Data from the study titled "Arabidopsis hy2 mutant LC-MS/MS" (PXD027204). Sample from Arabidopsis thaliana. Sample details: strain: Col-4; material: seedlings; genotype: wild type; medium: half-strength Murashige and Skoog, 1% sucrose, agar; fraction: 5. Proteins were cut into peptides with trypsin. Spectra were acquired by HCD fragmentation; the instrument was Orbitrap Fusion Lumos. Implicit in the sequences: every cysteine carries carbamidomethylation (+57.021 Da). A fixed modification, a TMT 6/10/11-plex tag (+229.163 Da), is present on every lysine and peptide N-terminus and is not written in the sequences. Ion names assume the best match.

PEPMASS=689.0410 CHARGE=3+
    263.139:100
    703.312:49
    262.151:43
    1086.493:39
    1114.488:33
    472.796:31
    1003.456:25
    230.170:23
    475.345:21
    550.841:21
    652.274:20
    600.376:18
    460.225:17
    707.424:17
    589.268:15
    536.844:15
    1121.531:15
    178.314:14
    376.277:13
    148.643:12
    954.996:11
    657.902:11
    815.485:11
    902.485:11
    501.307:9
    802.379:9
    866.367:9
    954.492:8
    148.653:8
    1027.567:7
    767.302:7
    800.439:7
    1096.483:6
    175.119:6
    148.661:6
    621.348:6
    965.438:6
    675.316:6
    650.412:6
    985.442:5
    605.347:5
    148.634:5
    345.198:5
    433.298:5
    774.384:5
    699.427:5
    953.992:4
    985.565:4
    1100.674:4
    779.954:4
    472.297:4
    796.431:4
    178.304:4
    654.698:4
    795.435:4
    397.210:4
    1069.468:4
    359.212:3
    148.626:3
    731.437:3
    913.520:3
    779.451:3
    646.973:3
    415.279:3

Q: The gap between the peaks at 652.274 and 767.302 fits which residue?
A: gap=115.028; residue=asparagine (N) with deamidation; residue mass=115.027

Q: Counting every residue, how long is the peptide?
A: Residues: 15.

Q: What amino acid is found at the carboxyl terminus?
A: Arginine, written R.

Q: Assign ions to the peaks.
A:
  175.119 y1
  262.151 y2
  652.274 y6
  767.302 y7
  866.367 y8
  965.438 y9
  1121.531 y11
  359.212 b1
  415.279 b3^2
  472.796 b4^2
  501.307 b5^2
  1100.674 b6
  550.841 b6^2
  600.376 b7^2
  707.424 b9^2
  779.451 b11^2
  902.485 b13^2
  230.170 cleaved tag
  779.954 b11^2 M+1

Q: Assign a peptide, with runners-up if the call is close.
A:
#1 EKLDGVVVN(deam)GSMDSR	99%

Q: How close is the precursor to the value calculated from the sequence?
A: The expected m/z is 689.0382, making the error +4.1 ppm.

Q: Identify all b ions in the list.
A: b1, b3, b4, b5, b6, b7, b9, b11 and b13.

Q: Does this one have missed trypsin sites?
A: Missed cleavages: 1; C-terminal to K2.